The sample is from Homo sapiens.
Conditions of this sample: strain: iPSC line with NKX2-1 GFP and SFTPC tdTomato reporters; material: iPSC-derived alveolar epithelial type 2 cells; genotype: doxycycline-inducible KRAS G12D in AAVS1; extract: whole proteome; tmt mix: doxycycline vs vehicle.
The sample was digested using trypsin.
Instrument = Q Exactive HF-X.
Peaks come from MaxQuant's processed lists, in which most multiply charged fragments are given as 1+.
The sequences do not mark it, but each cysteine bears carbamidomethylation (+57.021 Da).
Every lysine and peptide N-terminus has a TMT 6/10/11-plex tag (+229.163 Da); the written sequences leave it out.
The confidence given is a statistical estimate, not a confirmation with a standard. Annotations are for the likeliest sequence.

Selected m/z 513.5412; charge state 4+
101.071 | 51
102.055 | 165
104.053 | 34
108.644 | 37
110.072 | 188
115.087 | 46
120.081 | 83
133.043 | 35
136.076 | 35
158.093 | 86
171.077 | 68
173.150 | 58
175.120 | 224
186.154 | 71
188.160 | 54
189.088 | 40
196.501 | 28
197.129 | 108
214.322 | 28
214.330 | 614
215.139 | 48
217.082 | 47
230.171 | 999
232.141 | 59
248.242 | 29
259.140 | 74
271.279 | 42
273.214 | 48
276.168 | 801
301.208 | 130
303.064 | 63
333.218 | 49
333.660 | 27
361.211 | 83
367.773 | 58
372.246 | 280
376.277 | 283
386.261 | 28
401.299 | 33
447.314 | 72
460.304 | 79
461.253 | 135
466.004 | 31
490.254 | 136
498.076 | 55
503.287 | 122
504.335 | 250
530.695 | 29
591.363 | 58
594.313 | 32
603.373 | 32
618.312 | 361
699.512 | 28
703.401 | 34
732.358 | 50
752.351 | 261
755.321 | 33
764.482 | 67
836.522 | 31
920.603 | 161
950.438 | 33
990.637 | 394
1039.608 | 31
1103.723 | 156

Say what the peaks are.
102.06 → immonium E
104.05 → immonium M
230.17 → cleaved tag
273.21 → a1+
301.21 → b1+
372.25 → b2+
376.28 → y1+
460.30 → y4++
503.29 → b3+
618.31 → b4+
732.36 → b5+
990.64 → y5+
1103.72 → y6+

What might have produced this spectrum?
AAMDNSEIAGEKK 0.99